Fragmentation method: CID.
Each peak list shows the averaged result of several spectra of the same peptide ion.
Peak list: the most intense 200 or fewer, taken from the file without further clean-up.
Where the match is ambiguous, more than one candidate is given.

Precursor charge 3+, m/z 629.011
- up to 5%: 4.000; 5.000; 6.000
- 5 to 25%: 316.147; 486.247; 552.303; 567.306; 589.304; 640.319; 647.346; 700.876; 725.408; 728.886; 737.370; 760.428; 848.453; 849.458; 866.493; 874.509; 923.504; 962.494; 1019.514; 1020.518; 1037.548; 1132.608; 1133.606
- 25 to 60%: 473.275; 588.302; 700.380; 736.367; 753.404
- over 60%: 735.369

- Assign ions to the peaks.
  y6 735.369
y5 588.302
y6 13C 736.367
y13^2 700.380
y4 473.275
b8 753.404
b7 640.319
y9 1019.514
y7 848.453
y14^2 728.886
b3 316.147
y9 13C 1020.518
y6 13C2 737.370
y5 13C 589.304
y10 1132.608
y13^2 13C 700.876
b11 1037.548
b5 486.247
y10 13C 1133.606
y8 962.494
y7 13C 849.458
b10 923.504
b9 866.493
a8 725.408
int(PGILGN) 552.303

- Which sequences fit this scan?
  SVELGPGILGNIFDGIQR
Reliability: 99%
Also possible: -

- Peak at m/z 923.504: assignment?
  That's b10 at m/z 923.504, in other words the first 10 residues (SVELGPGILG), charge 1+.

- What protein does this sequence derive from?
  V-type proton ATPase catalytic subunit A (P49087), residues 28 to 45.